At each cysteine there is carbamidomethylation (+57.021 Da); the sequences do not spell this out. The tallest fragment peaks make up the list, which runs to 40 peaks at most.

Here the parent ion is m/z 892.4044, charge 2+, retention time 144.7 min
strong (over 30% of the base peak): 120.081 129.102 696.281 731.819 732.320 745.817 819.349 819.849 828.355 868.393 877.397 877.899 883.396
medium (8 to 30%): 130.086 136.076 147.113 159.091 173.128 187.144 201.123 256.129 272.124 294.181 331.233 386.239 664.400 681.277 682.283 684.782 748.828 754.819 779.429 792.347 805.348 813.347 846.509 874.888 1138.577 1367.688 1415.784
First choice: SLSPFAYSEGWQVFK, carrying a calcium ion in place of two protons (+37.947 Da) at an undetermined site (40%)
Neutral mass: 1782.794 Da
Annotated peaks:
mz,ion
120.081,immonium F
129.102,y1-H2O
130.086,y1-NH3
136.076,immonium Y
147.113,y1
159.091,immonium W
173.128,a2
201.123,b2
294.181,y2
748.828,y12++
792.347,y13++
883.396,parent-H2O++

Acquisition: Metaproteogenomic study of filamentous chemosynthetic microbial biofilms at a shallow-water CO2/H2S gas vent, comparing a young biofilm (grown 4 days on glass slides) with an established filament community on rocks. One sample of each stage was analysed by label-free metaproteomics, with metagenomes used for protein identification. Experimental condition: organism: microbial mat metagenome (Epsilon- and Gammaproteobacteria); material: filamentous microbial biofilm; setting: shallow-water marine gas vent, about 3 m depth; extract: total protein, Laemmli buffer and urea, in-gel trypsin digest; method: label-free nanoLC-MS/MS, C18, Q Exactive HF, data-dependent acquisition. Digestion was done with trypsin.